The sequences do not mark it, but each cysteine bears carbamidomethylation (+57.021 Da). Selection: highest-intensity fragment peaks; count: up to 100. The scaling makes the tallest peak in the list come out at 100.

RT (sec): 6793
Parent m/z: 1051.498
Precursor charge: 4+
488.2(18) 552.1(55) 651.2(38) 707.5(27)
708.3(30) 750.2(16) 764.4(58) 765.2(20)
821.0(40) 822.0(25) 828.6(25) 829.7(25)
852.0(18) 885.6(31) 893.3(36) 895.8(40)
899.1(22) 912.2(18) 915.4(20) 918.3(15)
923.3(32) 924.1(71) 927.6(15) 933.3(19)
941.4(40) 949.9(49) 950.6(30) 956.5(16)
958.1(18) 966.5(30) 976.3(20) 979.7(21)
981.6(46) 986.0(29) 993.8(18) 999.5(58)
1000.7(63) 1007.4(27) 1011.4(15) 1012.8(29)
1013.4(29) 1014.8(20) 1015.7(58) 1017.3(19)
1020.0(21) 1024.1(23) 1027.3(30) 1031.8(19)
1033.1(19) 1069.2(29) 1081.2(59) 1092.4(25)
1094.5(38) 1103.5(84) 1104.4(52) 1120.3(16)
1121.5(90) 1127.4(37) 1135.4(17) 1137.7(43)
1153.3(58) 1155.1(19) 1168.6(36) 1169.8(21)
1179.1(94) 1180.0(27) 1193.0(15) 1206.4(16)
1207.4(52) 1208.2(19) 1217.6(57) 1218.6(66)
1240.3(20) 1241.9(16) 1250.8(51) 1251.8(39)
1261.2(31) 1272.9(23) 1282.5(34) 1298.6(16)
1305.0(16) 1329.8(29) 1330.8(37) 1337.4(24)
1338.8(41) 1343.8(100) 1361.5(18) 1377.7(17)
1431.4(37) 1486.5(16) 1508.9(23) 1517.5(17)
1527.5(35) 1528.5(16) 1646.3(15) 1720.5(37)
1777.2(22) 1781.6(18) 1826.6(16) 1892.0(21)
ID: MLGQTPTKEELDAIIEEVDEDGSGTIDFEEFLVMM(+15.99)VR
Estimated confidence: low, 60%
Next best: MLGQTPTKEELDAIIEEVDEDGSGTIDFEEFLVM(+15.99)MVR (low, 40%)
Too few site-determining ions to place the modification firmly.
What each peak is (first sequence): 552.1 y4; 651.2 y5; 764.4 y6; 821.0 b15^2; 852.0 y14^2; 885.6 b16^2; 924.1 y16^2; 981.6 y17^2; 999.5 b18^2; 1103.5 y19^2; 1121.5 b20^2; 1153.3 y20^2; 1179.1 b21^2; 1207.4 b22^2; 1217.6 y21^2; 1282.5 y22^2; 1298.6 y10-18; 1338.8 y23^2; 1343.8 b12; 1377.7 b26-18^2; 1508.9 b28-18^2; 1720.5 b31^2; 1777.2 b32^2; 1826.6 b33^2; 1892.0 b34^2

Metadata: The protein sample was treated with trypsin for digestion. Peptides were fragmented with CID. The fragment scans are low resolution (about ±0.5 m/z).